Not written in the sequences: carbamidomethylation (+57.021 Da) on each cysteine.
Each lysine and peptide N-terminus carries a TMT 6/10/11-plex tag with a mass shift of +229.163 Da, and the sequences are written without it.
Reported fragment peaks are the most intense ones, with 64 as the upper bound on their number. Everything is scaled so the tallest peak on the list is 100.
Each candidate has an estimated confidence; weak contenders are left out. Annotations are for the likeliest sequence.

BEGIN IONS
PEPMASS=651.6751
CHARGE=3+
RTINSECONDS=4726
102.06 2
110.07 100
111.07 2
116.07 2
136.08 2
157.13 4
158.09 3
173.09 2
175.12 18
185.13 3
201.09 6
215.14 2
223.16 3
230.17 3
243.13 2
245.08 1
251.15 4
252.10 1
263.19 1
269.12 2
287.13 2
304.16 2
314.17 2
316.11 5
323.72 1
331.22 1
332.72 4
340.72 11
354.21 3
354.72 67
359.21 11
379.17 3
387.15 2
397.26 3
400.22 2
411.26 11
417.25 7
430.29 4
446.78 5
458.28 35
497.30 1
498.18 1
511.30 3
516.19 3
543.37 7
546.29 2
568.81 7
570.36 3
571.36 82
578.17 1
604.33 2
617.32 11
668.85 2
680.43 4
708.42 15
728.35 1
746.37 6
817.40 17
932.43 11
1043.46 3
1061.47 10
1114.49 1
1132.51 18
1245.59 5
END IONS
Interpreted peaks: 102.06: imm(E), 110.07: imm(H), 157.13: int. LA-CO, 158.09: y1-NH3, 173.09: int. AE-CO, 175.12: y1, 185.13: int. LA, 201.09: int. AE, 215.14: int. EL-CO, 223.16: int. IH-CO, 230.17: cleaved tag, 243.13: int. EL, 245.08: int. ED, 251.15: int. IH, 287.13: y2-NH3, 304.16: y2, 314.17: int. LAE, 316.11: int. AED, 331.22: a1, 354.72: b4²⁺, 359.21: b1, 387.15: int. AEDA, 400.22: y3-NH3, 411.26: b5²⁺, 417.25: y3, 430.29: a2, 446.78: b6²⁺, 458.28: b2, 511.30: b7²⁺, 543.37: a3, 546.29: y4, 568.81: b8²⁺, 571.36: b3, 604.33: b9²⁺, 617.32: y5, 668.85: b10²⁺, 680.43: a4, 708.42: b4, 728.35: y6-H2O, 746.37: y6, 817.40: y7, 932.43: y8, 1043.46: y9-H2O, 1061.47: y9, 1114.49: y10-H2O, 1132.51: y10, 1245.59: y11
Top candidate: EVIHLAEDAEAELER - confident
Precursor mass error: -1.0 ppm
Matched intensity: 92%
Backbone bonds with an ion: 14 of 14
Protein: Alpha-1,3-mannosyl-glycoprotein 2-beta-N-acetylglucosaminyltransferase (Mgat1, P27808)
Protein positions: 53-67
Neutral mass: 1952.003 Da
Order taken from the database: none

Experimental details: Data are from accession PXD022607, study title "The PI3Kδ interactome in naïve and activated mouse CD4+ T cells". Origin (species): Mus musculus. Experimental condition: material: CD4+ T cell blasts; extract: streptavidin affinity purification; mixed: p110δ-AviTag vs control pull-down, unstimulated vs TCR-stimulated. Digestion protease: trypsin. Acquisition: HCD on Q Exactive Plus.